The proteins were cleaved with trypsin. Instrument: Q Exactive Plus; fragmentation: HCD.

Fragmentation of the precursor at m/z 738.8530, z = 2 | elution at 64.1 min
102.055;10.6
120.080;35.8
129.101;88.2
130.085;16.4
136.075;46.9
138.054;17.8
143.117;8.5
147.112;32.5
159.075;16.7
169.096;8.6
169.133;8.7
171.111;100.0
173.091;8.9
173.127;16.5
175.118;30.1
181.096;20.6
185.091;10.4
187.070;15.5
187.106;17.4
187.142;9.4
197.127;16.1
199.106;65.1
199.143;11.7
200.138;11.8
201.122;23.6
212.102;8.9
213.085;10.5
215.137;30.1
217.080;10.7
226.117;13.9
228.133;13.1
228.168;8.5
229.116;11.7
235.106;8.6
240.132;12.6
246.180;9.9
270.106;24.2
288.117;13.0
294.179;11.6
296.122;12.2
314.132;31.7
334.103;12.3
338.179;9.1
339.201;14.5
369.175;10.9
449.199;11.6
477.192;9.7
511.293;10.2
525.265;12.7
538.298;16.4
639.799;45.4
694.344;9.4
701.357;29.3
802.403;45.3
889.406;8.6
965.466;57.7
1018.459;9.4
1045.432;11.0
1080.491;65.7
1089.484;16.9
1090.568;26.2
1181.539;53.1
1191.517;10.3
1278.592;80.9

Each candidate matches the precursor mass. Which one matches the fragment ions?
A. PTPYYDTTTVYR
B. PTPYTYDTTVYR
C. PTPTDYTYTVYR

Final answer: C, PTPTDYTYTVYR. Count of matched b and y ions: 7 for A, 7 for B and 11 for C.

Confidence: 99%
Peak annotations:
* 175.118 = y1
* 338.179 = y2
* 538.298 = y4
* 701.357 = y5
* 802.403 = y6
* 965.466 = y7
* 1080.491 = y8
* 1181.539 = y9
* 1278.592 = y10
* 639.799 = y10++
* 199.106 = b2
* 181.096 = b2-H2O
* 171.111 = a2
* 173.127 = internal TV-CO
* 201.122 = internal TV
* 217.080 = internal TD
* 296.122 = internal PTD-H2O
* 314.132 = internal PTD
* 477.192 = internal PTDY
* 136.075 = imm Y